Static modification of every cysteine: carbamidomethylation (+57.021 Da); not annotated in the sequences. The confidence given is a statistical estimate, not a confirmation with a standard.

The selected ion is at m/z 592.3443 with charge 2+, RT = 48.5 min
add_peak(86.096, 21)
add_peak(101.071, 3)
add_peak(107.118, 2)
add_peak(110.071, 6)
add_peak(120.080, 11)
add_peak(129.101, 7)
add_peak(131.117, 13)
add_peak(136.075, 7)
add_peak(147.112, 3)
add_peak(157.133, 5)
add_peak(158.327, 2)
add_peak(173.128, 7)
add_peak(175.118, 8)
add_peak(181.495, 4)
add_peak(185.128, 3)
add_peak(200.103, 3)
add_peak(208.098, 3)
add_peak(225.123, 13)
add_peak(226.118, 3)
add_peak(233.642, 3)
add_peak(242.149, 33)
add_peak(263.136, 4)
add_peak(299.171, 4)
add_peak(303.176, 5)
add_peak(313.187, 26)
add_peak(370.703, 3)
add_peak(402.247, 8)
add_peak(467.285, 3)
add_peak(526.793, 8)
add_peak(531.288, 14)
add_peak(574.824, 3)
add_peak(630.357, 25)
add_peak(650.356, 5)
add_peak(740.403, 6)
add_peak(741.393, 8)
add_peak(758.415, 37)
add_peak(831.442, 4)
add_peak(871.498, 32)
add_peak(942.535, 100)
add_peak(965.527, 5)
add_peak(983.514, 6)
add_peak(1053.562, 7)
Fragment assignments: [(86.096, "immonium L/I"), (101.071, "immonium Q"), (157.133, "int. AL-CO"), (175.118, "y1"), (185.128, "int. AL"), (200.103, "int. QA"), (225.123, "b2-NH3"), (242.149, "b2"), (303.176, "y2"), (313.187, "b3"), (370.703, "y6-H2O^2+"), (402.247, "y3"), (526.793, "y9-H2O^2+"), (531.288, "y4"), (630.357, "y5"), (740.403, "y6-H2O"), (741.393, "y6-NH3"), (758.415, "y6"), (871.498, "y7"), (942.535, "y8"), (1053.562, "y9-NH3")]
Candidate: LQALQVEVQR
Posterior probability: 99%
Alternative assignments: -
Chemical formula: C51H90N16O16
Precursor error: +1.7 ppm
Intensity explained: 78%
Bonds covered: 8 of 9
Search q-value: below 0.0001
Taxon: Toxoplasma gondii
Residues whose order the peaks leave open: L1-Q2

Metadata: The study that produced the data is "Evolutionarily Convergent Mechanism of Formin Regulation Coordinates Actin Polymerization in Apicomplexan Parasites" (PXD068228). The sample analysed here came from Toxoplasma gondii ME49. Conditions of this sample: strain: ME49; extract: in-gel tryptic digest. Peptides were generated by digestion with trypsin. Acquired on Orbitrap Eclipse.